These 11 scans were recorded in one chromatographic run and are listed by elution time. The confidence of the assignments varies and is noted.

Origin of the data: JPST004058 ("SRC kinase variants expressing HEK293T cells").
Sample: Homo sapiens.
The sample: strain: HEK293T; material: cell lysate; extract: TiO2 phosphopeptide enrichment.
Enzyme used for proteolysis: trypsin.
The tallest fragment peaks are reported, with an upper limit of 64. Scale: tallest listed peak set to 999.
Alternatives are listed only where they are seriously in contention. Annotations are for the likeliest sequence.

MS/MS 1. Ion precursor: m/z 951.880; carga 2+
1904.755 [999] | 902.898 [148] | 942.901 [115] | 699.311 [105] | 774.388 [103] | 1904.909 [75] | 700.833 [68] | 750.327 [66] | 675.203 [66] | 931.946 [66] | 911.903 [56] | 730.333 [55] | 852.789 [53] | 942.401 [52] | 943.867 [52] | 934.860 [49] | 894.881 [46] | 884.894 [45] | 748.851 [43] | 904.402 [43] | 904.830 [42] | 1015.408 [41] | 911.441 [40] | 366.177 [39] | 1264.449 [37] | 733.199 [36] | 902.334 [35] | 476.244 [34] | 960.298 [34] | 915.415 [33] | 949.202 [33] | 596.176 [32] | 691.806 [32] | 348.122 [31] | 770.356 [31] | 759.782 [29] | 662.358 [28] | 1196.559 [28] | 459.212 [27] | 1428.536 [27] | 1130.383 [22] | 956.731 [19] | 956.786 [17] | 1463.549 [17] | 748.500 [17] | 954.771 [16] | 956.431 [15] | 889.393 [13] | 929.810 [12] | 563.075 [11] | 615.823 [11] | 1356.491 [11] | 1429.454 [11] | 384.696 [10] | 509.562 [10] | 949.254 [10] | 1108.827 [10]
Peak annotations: y(6) = 774.388, y(7) = 911.441, y(10) = 1196.559, y(13)^2 = 699.311, b(13) = 1428.536, precursor-98^2 = 902.898
Shortlist: {"Y[Phospho]FDGSGGNNHAVEHYR": 0.85, "YFDGS[Phospho]GGNNHAVEHYR": 0.05}
Mods: phosphorylation on Y1
Bond coverage: 5 of 15
Order taken from the database: Y1-D3, G4-G6, G7-N9, A11-E13, H14-R16

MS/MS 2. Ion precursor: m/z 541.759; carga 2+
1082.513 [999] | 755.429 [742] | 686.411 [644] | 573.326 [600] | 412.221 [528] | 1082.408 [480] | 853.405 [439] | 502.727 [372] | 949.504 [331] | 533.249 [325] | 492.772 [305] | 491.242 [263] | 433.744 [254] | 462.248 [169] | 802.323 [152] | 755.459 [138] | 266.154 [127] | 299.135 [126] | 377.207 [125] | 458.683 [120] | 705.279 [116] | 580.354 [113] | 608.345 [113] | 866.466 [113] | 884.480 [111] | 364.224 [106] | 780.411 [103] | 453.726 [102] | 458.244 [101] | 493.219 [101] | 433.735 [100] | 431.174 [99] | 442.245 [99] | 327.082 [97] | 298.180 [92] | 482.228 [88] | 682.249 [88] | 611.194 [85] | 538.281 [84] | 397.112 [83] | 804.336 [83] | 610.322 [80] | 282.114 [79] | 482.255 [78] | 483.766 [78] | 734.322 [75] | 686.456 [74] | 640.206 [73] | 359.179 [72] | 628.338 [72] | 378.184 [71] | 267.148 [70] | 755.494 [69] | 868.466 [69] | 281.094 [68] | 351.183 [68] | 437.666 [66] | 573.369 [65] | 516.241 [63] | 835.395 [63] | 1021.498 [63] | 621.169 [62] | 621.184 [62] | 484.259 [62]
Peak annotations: y(3) = 377.207, y(5) = 573.326, y(6) = 686.411, y(7) = 853.405, y(8)^2 = 491.242, b(3) = 397.112, y(7)-98 = 755.429, y(7)-18 = 835.395, y(8)-98^2 = 442.245, y(8)-18^2 = 482.228, b(3)-98 = 299.135, b(4)-98 = 412.221, b(6)-98 = 608.345, precursor-98^2 = 492.772, precursor-17^2 = 533.249, precursor = 1082.513
Shortlist: {"TQS[Phospho]LPVTEK": 0.99}
Mods: phosphorylation on S3
Bond coverage: 5 of 8
Order taken from the database: P5-V6, T7-K9

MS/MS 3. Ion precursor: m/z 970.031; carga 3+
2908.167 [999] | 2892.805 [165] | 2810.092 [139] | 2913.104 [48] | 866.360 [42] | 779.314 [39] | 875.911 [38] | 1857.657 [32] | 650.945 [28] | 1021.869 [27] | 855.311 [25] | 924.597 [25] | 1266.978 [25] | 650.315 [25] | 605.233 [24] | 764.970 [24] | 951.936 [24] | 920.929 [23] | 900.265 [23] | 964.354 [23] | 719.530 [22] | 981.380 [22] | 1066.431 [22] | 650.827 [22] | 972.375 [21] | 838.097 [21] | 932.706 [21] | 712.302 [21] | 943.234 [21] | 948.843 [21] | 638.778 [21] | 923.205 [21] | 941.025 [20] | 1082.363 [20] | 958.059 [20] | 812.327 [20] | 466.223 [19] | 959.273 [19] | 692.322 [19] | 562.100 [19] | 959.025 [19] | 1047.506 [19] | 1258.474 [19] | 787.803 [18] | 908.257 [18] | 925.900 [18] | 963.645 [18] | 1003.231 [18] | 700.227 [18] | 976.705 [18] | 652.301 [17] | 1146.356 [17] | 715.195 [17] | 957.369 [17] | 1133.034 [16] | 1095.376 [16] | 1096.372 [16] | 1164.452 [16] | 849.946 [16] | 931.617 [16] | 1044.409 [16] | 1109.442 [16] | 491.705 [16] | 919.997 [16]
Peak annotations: y(6) = 692.322, y(8) = 981.380, b(13)^2 = 787.803, b(16)^2 = 964.354, y(16)-17 = 1857.657, y(17)-98^2 = 972.375, y(21)-18^2 = 1258.474, b(13)-17^2 = 779.314
Shortlist: {"C[Carbamidomethyl]TLPEHES[Phospho]PSQDIS[Phospho]DAC[Carbamidomethyl]EAESTER": 0.35, "C[Carbamidomethyl]TLPEHES[Phospho]PS[Phospho]QDISDAC[Carbamidomethyl]EAESTER": 0.05, "C[Carbamidomethyl]T[Phospho]LPEHESPSQDIS[Phospho]DAC[Carbamidomethyl]EAESTER": 0.05, "C[Carbamidomethyl]TLPEHESPS[Phospho]QDIS[Phospho]DAC[Carbamidomethyl]EAESTER": 0.05}

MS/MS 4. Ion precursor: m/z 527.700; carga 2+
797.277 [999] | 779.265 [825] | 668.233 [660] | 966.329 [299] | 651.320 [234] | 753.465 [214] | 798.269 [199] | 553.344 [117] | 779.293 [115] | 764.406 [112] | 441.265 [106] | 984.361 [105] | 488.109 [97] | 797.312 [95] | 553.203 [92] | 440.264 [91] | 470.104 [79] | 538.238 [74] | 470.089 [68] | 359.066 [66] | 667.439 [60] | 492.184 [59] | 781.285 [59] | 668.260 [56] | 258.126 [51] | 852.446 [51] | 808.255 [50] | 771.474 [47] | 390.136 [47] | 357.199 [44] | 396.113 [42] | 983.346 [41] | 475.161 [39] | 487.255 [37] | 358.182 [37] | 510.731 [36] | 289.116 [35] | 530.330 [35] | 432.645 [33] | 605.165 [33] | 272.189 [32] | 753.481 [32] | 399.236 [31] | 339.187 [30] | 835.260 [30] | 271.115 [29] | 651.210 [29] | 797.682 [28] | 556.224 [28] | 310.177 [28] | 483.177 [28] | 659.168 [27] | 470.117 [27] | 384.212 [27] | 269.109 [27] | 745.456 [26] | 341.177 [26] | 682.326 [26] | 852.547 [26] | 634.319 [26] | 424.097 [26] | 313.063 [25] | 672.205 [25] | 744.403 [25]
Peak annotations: y(2) = 310.177, y(3) = 553.203, y(4) = 668.233, y(5) = 797.277, y(6) = 983.346, y(6)^2 = 492.184, b(2) = 258.126, y(4)-17 = 651.210, y(5)-18 = 779.265, y(5)-18^2 = 390.136, y(6)-17 = 966.329, y(6)-18^2 = 483.177, internal DY[Phospho] = 359.066, internal EDY[Phospho] = 488.109
Shortlist: {"AWEDY[Phospho]YK": 0.75, "AWEDYY[Phospho]K": 0.20}

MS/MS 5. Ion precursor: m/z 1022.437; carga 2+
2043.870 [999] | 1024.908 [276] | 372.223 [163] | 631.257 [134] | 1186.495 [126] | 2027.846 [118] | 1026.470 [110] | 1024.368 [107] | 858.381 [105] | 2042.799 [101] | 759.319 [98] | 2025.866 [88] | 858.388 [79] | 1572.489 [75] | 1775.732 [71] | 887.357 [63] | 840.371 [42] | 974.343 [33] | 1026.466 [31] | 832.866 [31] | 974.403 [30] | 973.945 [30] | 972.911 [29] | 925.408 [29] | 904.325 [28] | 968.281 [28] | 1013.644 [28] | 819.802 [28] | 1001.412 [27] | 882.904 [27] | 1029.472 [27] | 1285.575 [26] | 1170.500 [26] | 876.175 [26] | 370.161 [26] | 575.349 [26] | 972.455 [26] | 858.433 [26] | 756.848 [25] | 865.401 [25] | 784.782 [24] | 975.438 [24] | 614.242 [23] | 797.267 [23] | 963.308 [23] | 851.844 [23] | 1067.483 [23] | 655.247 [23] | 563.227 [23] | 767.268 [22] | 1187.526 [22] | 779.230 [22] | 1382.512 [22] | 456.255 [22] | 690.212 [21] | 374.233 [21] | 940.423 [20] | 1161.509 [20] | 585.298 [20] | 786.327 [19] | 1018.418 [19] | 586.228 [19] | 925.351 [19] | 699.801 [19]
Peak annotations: y(3) = 372.223, y(8) = 1026.466, y(9) = 1186.495, y(10) = 1285.575, y(12)^2 = 756.848, b(6) = 631.257, b(7) = 759.319, b(8) = 858.381, b(9) = 1018.418, b(8)-18 = 840.371, precursor = 2043.870
Shortlist: {"EADTDVQVC[Carbamidomethyl]PNY[Phospho]SIPQK": 0.55, "EADTDVQVC[Carbamidomethyl]PNYS[Phospho]IPQK": 0.35}

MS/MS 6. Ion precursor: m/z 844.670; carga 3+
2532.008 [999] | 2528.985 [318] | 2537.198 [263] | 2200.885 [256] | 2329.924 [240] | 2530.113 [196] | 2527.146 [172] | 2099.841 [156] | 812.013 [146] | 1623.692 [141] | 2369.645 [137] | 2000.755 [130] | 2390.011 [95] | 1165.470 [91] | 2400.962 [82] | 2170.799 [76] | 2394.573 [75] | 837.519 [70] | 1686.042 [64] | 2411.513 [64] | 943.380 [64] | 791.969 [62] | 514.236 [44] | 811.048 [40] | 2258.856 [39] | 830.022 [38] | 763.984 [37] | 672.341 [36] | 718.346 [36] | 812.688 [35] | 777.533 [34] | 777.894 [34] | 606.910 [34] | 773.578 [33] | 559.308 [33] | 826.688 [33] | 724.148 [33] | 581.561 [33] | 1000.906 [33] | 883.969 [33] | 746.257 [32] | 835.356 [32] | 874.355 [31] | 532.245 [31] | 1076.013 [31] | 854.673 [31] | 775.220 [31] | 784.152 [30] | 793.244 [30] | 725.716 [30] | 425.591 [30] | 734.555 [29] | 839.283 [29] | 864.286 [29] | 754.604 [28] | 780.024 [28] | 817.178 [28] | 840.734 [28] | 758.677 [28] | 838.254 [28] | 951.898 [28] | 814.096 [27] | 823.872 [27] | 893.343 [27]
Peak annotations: y(16)^2 = 943.380, y(17) = 2000.755, y(17)^2 = 1000.906, y(18) = 2099.841, y(19) = 2200.885, y(20) = 2329.924, y(20)^2 = 1165.470, y(21) = 2400.962, b(5) = 532.245, b(8) = 835.356, y(17)-98^2 = 951.898, b(5)-18 = 514.236, precursor-98^3 = 812.013, precursor = 2532.008
Shortlist: {"MAETVDTSEMVNGATEQRTS[Phospho]S[Phospho]K": 0.20, "MAETVDTSEMVNGAT[Phospho]EQRTSS[Phospho]K": 0.10, "MAETVDTSEMVNGAT[Phospho]EQRTS[Phospho]SK": 0.10, "MAETVDTSEMVNGATEQRT[Phospho]SS[Phospho]K": 0.10}

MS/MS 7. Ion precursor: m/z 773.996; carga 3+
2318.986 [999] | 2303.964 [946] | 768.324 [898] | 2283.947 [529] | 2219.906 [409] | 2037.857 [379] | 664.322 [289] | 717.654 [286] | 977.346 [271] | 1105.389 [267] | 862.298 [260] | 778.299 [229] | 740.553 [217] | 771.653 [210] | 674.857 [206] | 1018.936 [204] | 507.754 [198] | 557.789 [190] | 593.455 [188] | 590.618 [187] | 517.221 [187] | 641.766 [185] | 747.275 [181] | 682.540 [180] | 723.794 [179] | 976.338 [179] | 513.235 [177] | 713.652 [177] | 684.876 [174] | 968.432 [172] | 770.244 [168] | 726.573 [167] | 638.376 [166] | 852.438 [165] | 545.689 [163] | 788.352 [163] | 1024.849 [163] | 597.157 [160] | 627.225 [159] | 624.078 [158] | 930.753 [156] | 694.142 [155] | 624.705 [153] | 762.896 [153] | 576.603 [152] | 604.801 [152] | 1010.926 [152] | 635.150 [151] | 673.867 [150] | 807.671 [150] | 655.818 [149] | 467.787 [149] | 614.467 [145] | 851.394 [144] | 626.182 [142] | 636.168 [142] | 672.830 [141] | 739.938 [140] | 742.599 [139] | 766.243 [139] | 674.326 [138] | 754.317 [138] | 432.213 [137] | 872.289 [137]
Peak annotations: y(3) = 517.221, y(5) = 747.275, y(6) = 862.298, y(7) = 976.338, y(8) = 1105.389, b(10)^2 = 557.789, b(12)^2 = 672.830, b(12)-17^2 = 664.322, precursor-17^3 = 768.324
Shortlist: {"GIRPFPSEETTENDDDVY[Phospho]R": 0.90}
Mods: phosphorylation on Y18
Bond coverage: 6 of 18
Order taken from the database: G1-T10, V17-R19

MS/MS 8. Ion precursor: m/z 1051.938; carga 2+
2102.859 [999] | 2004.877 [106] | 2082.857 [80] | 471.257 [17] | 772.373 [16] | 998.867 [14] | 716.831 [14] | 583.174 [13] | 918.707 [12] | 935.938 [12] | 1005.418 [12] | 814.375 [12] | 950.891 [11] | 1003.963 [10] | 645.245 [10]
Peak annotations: b(5) = 471.257, b(7) = 772.373, y(16)-17^2 = 950.891, precursor = 2102.859
Shortlist: {"NATLAWDSS[Phospho]HSSIQNS[Phospho]PK": 0.10, "NATLAWDSSHS[Phospho]SIQNS[Phospho]PK": 0.10, "NATLAWDSSHSS[Phospho]IQNS[Phospho]PK": 0.10, "NATLAWDS[Phospho]SHSSIQNS[Phospho]PK": 0.10}

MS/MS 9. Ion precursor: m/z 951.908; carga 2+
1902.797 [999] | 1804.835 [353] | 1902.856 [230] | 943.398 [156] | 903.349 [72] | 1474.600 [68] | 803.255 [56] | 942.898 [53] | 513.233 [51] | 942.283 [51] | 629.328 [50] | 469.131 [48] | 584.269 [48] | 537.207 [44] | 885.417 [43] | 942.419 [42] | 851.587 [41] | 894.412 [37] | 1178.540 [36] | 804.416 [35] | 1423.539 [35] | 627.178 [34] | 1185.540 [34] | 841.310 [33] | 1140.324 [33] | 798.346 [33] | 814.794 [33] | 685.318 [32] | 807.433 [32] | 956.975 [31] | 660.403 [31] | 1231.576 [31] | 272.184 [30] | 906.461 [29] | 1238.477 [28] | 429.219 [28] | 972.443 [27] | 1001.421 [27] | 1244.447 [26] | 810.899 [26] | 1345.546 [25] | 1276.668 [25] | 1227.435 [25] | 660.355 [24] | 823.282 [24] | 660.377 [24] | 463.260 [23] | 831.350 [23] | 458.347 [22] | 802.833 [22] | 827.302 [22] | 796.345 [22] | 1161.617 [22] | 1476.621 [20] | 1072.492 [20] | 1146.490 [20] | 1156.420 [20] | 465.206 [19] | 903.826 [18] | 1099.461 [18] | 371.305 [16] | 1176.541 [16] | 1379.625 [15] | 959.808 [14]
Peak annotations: y(6) = 660.355, y(8) = 804.416, y(13) = 1345.546, y(14) = 1474.600, b(3) = 429.219, b(7) = 831.350, b(10) = 1156.420, y(12)-98 = 1176.541, b(9)-98 = 1001.421, b(13)-18 = 1423.539, precursor-18^2 = 942.898, precursor-17^2 = 943.398, precursor = 1902.797
Shortlist: {"WLEEADSS[Phospho]TGSPTSIDK": 0.60, "WLEEADSST[Phospho]GSPTSIDK": 0.20, "WLEEADS[Phospho]STGSPTSIDK": 0.05}

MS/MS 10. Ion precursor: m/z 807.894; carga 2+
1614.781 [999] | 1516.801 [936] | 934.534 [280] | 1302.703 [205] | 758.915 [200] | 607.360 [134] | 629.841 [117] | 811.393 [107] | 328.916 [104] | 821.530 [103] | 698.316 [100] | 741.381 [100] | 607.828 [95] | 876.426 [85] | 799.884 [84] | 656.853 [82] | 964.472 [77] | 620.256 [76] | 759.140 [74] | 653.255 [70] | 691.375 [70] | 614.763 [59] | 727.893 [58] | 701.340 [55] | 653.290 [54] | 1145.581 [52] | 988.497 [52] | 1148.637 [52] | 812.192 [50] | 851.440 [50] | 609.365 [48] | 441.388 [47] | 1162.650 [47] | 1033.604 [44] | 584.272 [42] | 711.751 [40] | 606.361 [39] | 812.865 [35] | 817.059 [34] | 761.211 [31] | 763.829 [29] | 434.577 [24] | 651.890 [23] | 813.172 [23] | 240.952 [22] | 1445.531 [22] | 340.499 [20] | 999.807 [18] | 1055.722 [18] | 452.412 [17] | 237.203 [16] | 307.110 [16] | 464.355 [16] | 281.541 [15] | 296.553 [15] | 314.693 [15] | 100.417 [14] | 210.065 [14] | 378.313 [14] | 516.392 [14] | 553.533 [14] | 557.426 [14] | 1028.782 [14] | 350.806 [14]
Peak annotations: y(5) = 606.361, y(8) = 934.534, y(9) = 1033.604, y(10) = 1162.650, y(12)-98 = 1302.703, y(13)-18^2 = 741.381, precursor-98^2 = 758.915, precursor = 1614.781
Shortlist: {"DVAS[Phospho]EVNLTAYKPK": 0.90}
Mods: phosphorylation on S4
Bond coverage: 4 of 13
Order taken from the database: D1-S4, N7-T9, A10-K14

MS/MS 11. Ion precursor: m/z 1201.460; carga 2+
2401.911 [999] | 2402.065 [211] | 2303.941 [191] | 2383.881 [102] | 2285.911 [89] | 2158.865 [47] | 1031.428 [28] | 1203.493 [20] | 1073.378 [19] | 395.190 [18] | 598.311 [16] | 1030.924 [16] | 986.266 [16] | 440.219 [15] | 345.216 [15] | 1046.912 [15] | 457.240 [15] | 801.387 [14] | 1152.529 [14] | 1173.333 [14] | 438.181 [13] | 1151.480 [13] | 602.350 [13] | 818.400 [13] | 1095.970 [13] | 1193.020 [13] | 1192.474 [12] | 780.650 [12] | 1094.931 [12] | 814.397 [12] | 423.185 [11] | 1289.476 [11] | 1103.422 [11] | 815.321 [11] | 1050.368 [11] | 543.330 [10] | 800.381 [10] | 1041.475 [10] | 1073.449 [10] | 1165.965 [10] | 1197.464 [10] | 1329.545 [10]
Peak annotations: y(3) = 438.181, y(6) = 815.321, y(8) = 1073.378, y(10) = 1289.476, y(17) = 2158.865, b(4) = 440.219, b(11) = 1329.545, b(4)-17 = 423.185, b(10)-17 = 1197.464, precursor-18^2 = 1192.474
Shortlist: {"QDPVTY[Phospho]ISETDEEDDFMC[Carbamidomethyl]K": 0.45, "QDPVTYIS[Phospho]ETDEEDDFMC[Carbamidomethyl]K": 0.35}